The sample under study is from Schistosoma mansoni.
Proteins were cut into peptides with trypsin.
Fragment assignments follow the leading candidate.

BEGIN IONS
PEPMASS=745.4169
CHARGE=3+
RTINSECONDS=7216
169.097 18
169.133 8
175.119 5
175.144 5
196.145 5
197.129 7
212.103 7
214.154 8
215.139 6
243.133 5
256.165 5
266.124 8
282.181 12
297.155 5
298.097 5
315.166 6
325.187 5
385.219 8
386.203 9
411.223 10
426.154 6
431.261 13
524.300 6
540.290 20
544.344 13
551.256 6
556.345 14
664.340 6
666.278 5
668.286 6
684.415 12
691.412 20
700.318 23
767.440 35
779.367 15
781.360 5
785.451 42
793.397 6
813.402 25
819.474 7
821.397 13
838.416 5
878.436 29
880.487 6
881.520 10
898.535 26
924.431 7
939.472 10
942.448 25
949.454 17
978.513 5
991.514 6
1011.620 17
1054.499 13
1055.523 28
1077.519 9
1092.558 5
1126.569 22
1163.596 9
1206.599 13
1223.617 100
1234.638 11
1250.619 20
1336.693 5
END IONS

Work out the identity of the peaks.
y(4) 540.290 | y(5) +C[Carbamidomethyl] 700.318 | y(6) +L 813.402 | y(7) +E 942.448 | y(8) +L 1055.523 | y(9) +A 1126.569 | y(10) +P 1223.617 | y(11) +L 1336.693 | b(5) 556.345 | b(7) +QT 785.451 | b(8) +L 898.535 | b(9) +L 1011.620 | y(3)-H2O 385.219 | y(3)-NH3 386.203 | y(7)-H2O 924.431 | y(10)-NH3 1206.599 | b(7)-H2O 767.440 | PA internal 169.097 | TL-H2O internal 197.129 | TL internal 215.139 | LE internal 243.133 | HQ internal 266.124 | LPA internal 282.181 | INS-H2O internal 297.155 | C[Carbamidomethyl]H internal 298.097 | INS internal 315.166 | PALE internal 411.223 | C[Carbamidomethyl]HQ internal 426.154

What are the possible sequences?
  KINSIQTLLPALELC[Carbamidomethyl]HQQK 0.99

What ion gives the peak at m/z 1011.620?
m/z 1011.620 is due to b(9), that is, the first 9 residues (KINSIQTLL), charge 1+.

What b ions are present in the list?
b5, b7, b8 and b9.

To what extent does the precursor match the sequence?
Theoretical m/z = 745.4157, thus error = +1.6 ppm.

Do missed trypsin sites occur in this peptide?
It contains 1, located after K1.